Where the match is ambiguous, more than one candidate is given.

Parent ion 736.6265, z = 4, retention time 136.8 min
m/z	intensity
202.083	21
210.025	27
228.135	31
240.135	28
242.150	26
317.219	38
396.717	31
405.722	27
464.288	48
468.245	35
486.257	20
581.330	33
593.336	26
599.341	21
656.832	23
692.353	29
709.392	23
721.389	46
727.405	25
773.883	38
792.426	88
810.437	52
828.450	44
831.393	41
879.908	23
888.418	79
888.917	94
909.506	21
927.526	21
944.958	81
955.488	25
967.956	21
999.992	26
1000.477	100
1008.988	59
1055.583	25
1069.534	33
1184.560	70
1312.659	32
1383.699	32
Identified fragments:
mz,ion
317.219,y3 +GIK
464.288,y4 +F
593.336,y5 +E
721.389,y6 +Q
792.426,y7 +A
396.717,y7^2+
955.488,y8 +Y
1069.534,y9 +N
1184.560,y10 +D
1312.659,y11 +K
656.832,y11^2+
1383.699,y12 +A
692.353,y12^2+
773.883,y13^2+ +Y
831.393,y14^2+ +D
888.418,y15^2+ +N
944.958,y16^2+ +L
1008.988,y17^2+ +Q
486.257,b4
599.341,b5 +L
727.405,b6 +Q
828.450,b7 +T
927.526,b8 +V
1055.583,b9 +Q
879.908,y15-17^2+
999.992,y17-18^2+
1000.477,y17-17^2+
240.135,b2-18
468.245,b4-18
581.330,b5-18
709.392,b6-18
810.437,b7-18
405.722,b7-18^2+
909.506,b8-18
228.135,internal VQ
242.150,internal LQ
888.917,y15^2+ 13C
Ranked matches:
* EKDILQTVQLNDYAKDNYAQEFGIK: 99%
PTMs: none
Formula: C131H203N33O44
Theoretical neutral mass: 2942.4662 Da
Matched intensity: 96%
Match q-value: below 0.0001
Precursor neutral mass: 2942.477 Da
Residues whose order the peaks leave open: E1-I4, G23-K25

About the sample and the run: Sample species: Arabidopsis thaliana. Recorded for this sample: material: seedlings, GFP immunoprecipitate. The protease used was trypsin. The measurements were made on Q Exactive Plus.